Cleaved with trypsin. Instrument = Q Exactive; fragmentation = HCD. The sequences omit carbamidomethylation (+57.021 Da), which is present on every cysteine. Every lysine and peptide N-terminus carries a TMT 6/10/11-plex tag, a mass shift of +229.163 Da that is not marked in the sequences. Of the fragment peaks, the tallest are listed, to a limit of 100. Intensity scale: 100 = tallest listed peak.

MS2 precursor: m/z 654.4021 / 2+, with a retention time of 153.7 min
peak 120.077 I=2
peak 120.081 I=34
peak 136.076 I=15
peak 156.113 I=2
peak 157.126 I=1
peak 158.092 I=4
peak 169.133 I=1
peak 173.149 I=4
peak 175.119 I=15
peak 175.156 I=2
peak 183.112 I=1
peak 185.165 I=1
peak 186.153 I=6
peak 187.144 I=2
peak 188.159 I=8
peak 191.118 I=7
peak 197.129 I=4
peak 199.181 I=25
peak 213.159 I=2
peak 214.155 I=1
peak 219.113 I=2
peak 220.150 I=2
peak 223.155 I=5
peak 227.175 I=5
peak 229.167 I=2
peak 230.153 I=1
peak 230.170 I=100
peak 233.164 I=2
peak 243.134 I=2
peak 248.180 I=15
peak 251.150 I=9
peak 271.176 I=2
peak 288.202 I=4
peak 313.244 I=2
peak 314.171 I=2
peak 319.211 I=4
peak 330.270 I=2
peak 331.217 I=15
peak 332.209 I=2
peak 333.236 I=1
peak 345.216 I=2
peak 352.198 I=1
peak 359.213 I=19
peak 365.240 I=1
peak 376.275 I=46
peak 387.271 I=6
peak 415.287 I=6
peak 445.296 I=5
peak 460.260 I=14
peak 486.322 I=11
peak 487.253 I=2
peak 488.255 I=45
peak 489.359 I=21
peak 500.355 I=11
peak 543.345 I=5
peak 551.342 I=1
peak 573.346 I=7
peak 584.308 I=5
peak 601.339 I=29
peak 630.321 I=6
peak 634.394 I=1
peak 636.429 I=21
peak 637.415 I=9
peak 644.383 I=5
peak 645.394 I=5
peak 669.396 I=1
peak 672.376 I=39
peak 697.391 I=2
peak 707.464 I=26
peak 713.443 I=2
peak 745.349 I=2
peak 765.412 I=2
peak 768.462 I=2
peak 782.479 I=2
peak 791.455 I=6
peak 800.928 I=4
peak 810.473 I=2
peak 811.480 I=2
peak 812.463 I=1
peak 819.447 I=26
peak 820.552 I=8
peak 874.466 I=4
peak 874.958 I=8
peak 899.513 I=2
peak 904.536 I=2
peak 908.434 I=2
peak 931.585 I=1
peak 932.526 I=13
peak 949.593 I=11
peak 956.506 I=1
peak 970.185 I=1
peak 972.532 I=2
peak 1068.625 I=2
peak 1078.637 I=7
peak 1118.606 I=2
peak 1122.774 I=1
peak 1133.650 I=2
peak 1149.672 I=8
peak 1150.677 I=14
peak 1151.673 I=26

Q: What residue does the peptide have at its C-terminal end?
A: It is lysine (K).

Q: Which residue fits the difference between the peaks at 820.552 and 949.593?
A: Gap 129.041: glutamate (E), residue mass 129.043.

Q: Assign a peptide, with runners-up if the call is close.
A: EEIAFLK - secure, 99%

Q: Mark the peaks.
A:
* 120.081 = imm. F
* 191.118 = AF-CO internal
* 219.113 = AF internal
* 230.170 = whole tag
* 243.134 = EI internal
* 314.171 = EIA internal
* 331.217 = a1
* 359.213 = b1
* 376.275 = y1
* 460.260 = a2
* 488.255 = b2
* 489.359 = y2
* 573.346 = a3
* 601.339 = b3
* 636.429 = y3
* 644.383 = a4
* 645.394 = parent-H2O++
* 672.376 = b4
* 707.464 = y4
* 791.455 = a5
* 819.447 = b5
* 820.552 = y5
* 904.536 = a6
* 931.585 = y6-H2O
* 932.526 = b6
* 949.593 = y6

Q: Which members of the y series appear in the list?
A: y1, y2, y3, y4, y5 and y6.

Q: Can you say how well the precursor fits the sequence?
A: That is an error of -0.4 ppm, since the calculated m/z is 654.4024.

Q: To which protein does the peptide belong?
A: Abnormal spindle-like microcephaly-associated protein (ASPM, Q8IZT6), residues 1068 to 1074 (shared; other genes: 3).

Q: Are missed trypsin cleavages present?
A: It has none.